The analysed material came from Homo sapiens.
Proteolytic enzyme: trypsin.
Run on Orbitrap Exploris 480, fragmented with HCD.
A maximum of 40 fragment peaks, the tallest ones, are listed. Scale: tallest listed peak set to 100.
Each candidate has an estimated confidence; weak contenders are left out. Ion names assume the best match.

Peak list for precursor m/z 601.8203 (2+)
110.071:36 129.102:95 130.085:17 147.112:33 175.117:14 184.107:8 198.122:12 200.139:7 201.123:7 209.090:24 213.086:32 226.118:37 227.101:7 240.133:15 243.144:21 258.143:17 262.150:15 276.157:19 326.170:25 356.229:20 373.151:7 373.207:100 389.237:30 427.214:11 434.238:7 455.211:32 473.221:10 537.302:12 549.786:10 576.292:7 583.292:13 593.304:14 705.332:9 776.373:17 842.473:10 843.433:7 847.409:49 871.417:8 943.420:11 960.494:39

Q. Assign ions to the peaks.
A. y_1 147.112, y_5 576.292, y_6 705.332, y_7 776.373, y_8 847.409, y_9 960.494, b_2 243.144, b_3 356.229, y_1-H2O 129.102, y_1-NH3 130.085, y_2-H2O 200.139, y_2-NH3 201.123, b_2-NH3 226.118, parent-NH3^2 593.304

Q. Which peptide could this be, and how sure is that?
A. NKIAAEEQTAK - 99%

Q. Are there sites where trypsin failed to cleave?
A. 1 found, after K2.